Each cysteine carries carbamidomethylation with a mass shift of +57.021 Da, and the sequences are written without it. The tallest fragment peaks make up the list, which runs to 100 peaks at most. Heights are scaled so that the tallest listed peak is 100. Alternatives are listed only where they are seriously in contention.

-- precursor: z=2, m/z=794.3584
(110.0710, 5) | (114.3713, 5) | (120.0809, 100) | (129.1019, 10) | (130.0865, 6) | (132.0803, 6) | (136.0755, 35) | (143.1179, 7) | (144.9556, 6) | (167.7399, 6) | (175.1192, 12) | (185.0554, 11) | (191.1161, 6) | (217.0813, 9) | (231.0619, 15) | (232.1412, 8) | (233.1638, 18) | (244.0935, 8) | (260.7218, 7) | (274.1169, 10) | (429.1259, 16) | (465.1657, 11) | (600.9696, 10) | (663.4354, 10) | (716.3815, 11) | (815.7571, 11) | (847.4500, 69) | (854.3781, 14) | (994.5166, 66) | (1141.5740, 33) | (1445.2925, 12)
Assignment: DDESFFSCAGILAR
Chance of being right: 90%
Mods: only the fixed ones
Chemical formula: C68H102N18O24S
Calculated mass: 1586.7035 Da
Backbone bonds with an ion: 4 of 13
Source protein: Carbamoyl phosphate synthase small chain (carA, A0AB36KB58)
Residues: 66-79
Species: Helicobacter pylori
Neutral mass: 1586.702 Da
Annotation:
y1 +R 175.12
y8 847.45
y9 +F 994.52
b2 +DD 231.06
b4-H2O 429.13
ES internal 217.08
immonium F 120.08

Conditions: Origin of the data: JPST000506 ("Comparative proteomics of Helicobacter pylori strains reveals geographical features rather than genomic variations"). The proteins underwent trypsin digestion.